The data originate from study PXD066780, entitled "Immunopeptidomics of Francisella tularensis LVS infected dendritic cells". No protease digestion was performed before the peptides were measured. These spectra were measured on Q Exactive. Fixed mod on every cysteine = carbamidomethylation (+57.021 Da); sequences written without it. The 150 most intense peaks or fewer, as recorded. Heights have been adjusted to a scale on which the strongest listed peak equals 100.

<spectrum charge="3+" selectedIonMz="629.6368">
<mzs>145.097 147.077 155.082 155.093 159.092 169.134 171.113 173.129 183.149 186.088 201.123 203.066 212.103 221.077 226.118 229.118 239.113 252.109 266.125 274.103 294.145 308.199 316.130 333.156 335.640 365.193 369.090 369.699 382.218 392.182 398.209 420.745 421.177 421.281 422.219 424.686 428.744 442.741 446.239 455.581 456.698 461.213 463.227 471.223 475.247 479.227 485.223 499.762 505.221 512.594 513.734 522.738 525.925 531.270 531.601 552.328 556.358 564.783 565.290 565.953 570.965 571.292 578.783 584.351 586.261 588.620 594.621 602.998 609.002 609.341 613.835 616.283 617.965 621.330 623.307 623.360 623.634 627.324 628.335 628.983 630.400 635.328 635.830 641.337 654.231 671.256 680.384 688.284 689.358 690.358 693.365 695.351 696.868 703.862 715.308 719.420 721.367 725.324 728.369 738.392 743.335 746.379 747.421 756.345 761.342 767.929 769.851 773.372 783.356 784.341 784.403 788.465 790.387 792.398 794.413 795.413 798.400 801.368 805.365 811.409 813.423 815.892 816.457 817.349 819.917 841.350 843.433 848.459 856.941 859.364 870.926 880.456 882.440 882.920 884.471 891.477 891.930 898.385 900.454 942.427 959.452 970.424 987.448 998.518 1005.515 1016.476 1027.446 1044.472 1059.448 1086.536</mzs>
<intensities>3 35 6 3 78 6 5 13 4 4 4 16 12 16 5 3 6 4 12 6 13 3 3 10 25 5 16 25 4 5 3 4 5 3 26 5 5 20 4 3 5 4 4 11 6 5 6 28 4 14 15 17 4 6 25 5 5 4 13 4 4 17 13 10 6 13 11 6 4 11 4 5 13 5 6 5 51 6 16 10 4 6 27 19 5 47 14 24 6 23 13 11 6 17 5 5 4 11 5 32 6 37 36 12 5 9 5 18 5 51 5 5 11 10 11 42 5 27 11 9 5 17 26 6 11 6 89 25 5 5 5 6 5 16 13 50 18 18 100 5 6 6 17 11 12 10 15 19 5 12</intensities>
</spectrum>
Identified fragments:
m/z 221.08: y2 +DS
m/z 689.36: y7
m/z 746.38: y8 +G
m/z 843.43: y9 +P
m/z 422.22: y9(2+)
m/z 900.45: y10 +G
m/z 1086.54: y11 +W
m/z 815.89: y15(2+)
m/z 688.28: b5
m/z 801.37: b6 +L
m/z 987.45: b7 +W
m/z 1044.47: b8 +G
m/z 522.74: b8(2+)
m/z 798.40: b14(2+)
m/z 203.07: y2-H2O
m/z 274.10: y3-H2O
m/z 728.37: y8-H2O
m/z 882.44: y10-H2O
m/z 239.11: b2-H2O
m/z 671.26: b5-NH3
m/z 335.64: b5-H2O(2+)
m/z 783.36: b6-H2O
m/z 784.34: b6-NH3
m/z 392.18: b6-H2O(2+)
m/z 970.42: b7-NH3
m/z 485.22: b7-H2O(2+)
m/z 1027.45: b8-NH3
m/z 513.73: b8-H2O(2+)
m/z 882.92: b16-NH3(2+)
m/z 773.37: a6
m/z 959.45: a7
m/z 1016.48: a8
m/z 623.63: prec-H2O(3+)
m/z 155.08: GP internal
m/z 171.11: VA internal
m/z 201.12: DL-CO internal
m/z 212.10: GPG internal
m/z 226.12: PGA internal
m/z 229.12: DL internal
m/z 382.22: PGAR internal
m/z 552.33: PGARVA internal
m/z 159.09: imm. W
Sequence: QQCRDLWGPGARVAADS
Probability: 0.99
Modifications: only the fixed ones
Molecular formula: C78H123N27O26S
Calculated monoisotopic mass: 1885.8853 Da
Precursor mass error: +1.7 ppm
Bond coverage: 9 of 16
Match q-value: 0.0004
From protein: Disintegrin and metalloproteinase domain-containing protein 8 (Adam8, Q05910)
Observed mass: 1885.889 Da
Residues whose order the peaks leave open: C3-D5, A11-A14, D16-S17